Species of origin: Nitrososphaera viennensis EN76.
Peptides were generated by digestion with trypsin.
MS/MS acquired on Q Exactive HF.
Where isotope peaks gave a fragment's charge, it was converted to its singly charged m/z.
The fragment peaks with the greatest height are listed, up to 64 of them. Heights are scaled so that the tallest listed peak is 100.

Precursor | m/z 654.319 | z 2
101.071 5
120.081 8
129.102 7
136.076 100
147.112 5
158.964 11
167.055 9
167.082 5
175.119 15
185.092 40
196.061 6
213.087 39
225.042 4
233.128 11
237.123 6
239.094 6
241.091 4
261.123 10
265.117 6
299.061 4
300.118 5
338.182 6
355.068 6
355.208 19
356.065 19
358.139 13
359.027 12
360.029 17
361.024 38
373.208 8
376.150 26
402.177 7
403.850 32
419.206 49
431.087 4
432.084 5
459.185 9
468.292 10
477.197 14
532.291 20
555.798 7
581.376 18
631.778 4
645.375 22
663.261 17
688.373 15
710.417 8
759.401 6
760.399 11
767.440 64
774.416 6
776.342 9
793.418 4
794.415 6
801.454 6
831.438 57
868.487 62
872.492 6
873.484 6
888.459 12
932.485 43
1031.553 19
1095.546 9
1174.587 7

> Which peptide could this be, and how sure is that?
{"DPYTGEIIPM(+15.99)R": "almost certain, 99%"}

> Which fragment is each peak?
136.076 = imm. Y, 175.119 = y1, 185.092 = a2, 213.087 = b2, 233.128 = internal-PY-CO, 237.123 = internal-YT-CO, 261.123 = internal-PY, 265.117 = internal-YT, 355.208 = y3-CH4SO, 358.139 = b3-H2O, 376.150 = b3, 402.177 = y3-NH3, 419.206 = y3, 459.185 = b4-H2O, 468.292 = y4-CH4SO, 477.197 = b4, 532.291 = y4, 581.376 = y5-CH4SO, 645.375 = y5, 663.261 = b6, 710.417 = y6-CH4SO, 767.440 = y7-CH4SO, 774.416 = y6, 776.342 = b7, 831.438 = y7, 868.487 = y8-CH4SO, 932.485 = y8, 1031.553 = y9-CH4SO, 1095.546 = y9, 1174.587 = y10-H2O